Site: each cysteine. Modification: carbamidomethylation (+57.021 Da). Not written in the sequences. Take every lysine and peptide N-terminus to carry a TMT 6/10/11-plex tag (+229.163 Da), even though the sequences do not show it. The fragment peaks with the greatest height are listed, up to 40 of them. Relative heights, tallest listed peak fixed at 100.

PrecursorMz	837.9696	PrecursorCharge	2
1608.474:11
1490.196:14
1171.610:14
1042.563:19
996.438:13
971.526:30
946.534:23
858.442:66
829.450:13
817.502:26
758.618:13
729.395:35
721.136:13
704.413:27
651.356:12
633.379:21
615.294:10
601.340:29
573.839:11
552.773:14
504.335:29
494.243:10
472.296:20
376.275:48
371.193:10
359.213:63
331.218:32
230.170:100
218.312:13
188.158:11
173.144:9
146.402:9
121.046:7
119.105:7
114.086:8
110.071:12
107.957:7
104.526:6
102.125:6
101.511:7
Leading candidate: ELEQELAEQK, confident
PTMs: only the fixed ones; Matched intensity: 73%; Bond coverage: 9 of 9; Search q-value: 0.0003; Protein: Nesprin-1 (SYNE1, Q8NF91); Taxon: Homo sapiens; Order not fixed by the main ion series: none
Annotated peaks:
230.170 tag ion
331.218 a1
359.213 b1
371.193 int. LEQ
376.275 y1
472.296 b2
504.335 y2
601.340 b3
633.379 y3
704.413 y4
729.395 b4
817.502 y5
829.450 parent-NH3(2+)
858.442 b5
946.534 y6
971.526 b6
1042.563 b7
1171.610 b8

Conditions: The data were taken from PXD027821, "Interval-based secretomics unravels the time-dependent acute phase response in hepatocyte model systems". The sample under study is from Homo sapiens. The sample: material: secretome (cell culture supernatant). Enzymatic digestion was performed using trypsin. Instrument | Q Exactive.